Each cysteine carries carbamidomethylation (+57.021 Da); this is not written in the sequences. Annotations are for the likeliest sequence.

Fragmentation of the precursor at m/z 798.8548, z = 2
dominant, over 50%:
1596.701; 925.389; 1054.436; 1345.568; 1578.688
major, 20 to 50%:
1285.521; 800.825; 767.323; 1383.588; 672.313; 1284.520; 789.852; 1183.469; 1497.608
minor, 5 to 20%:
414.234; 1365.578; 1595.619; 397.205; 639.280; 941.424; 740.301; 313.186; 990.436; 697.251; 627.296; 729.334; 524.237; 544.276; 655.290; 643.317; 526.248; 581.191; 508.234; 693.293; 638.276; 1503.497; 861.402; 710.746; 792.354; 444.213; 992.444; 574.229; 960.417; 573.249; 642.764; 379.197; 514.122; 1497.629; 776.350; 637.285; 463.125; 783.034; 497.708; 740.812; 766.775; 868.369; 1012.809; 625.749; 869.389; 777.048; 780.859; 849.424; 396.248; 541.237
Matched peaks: 313.186: b3+, 397.205: b4-NH3+, 414.234: b4+, 524.237: y4+, 526.248: b5-NH3+, 638.276: y5+, 642.764: y11++, 655.290: b6-NH3+, 672.313: b6+, 729.334: b7+, 740.812: y13-NH3++, 767.323: y6+, 789.852: p-H2O++, 868.369: y7+, 925.389: y8+, 941.424: b9-H2O+, 990.436: y9-CH4SO+, 1054.436: y9+, 1183.469: y10+, 1284.520: y11+, 1365.578: y12-H2O+, 1383.588: y12+, 1497.629: y13+, 1596.701: p+
Best candidate: VNVTEEGTENTM[Oxidation]EK (prob. 0.99)
Modified residues: oxidation on M12; Molecular formula: C63H105N17O29S; Theoretical neutral mass: 1595.6985 Da; Precursor error: -2.1 ppm; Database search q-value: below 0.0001; Neutral mass: 1595.695 Da; Order taken from the database: T11-K14

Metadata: Proteolytic enzyme: trypsin. Spectra from timsTOF Pro.